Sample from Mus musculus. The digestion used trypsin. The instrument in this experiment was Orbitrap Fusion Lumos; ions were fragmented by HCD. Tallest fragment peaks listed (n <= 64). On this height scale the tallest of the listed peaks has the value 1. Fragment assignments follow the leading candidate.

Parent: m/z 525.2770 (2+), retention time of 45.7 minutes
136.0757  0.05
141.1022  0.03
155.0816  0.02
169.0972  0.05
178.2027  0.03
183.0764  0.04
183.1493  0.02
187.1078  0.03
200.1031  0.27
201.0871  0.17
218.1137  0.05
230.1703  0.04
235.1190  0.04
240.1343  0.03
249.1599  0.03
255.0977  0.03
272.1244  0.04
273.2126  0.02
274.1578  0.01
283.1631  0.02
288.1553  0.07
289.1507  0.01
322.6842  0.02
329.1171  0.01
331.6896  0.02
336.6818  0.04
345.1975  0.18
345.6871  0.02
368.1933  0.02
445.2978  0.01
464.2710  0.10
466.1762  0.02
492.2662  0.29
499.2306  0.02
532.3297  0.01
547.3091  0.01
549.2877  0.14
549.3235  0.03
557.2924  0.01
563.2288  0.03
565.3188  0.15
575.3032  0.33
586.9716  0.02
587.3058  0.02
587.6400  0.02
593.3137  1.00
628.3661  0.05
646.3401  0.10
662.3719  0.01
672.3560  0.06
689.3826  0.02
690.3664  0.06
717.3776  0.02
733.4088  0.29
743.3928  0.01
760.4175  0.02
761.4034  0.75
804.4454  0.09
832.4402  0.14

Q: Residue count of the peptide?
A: Residue count: 8.

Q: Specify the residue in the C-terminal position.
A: A (alanine).

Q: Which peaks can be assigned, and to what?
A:
  141.1022 int. PA-CO
  169.0972 int. PA
  200.1031 y2-H2O
  201.0871 y2-NH3
  218.1137 y2
  230.1703 tag ion
  240.1343 int. PAA
  272.1244 y3-NH3
  289.1507 y3
  345.1975 b1
  368.1933 int. PAAQ
  464.2710 a2
  492.2662 b2
  565.3188 a3
  575.3032 b3-H2O
  593.3137 b3
  662.3719 a4
  672.3560 b4-H2O
  690.3664 b4
  733.4088 a5
  743.3928 b5-H2O
  761.4034 b5
  804.4454 a6
  832.4402 b6

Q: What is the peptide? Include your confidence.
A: [TMT6plex]-DFTPAAQA
Probability: 99%